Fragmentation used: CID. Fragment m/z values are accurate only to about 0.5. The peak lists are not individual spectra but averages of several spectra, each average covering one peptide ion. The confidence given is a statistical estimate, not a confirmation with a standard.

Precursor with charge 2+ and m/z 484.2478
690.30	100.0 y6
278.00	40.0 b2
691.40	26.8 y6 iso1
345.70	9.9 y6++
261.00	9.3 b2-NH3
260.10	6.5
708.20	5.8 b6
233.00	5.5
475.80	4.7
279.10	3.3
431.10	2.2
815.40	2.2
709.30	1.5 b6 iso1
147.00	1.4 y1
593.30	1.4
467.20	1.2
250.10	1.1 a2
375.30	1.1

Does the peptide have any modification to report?
No modifications to list.

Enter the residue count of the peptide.
Residue count: 8.

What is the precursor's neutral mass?
Multiplying (m/z − 1.00728) by 2 gives a neutral mass of 966.481 Da.

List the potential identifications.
{"YNPFADLK": "very high, 99%"}

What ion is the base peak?
Peak at m/z 690.30, assigned y6: the last 6 residues (PFADLK), charge 1+.

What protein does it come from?
Putative HNH nuclease YajD (yajD, P0AAQ2), residues 101 to 108.

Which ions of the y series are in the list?
y1 and y6.

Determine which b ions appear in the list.
b2 and b6.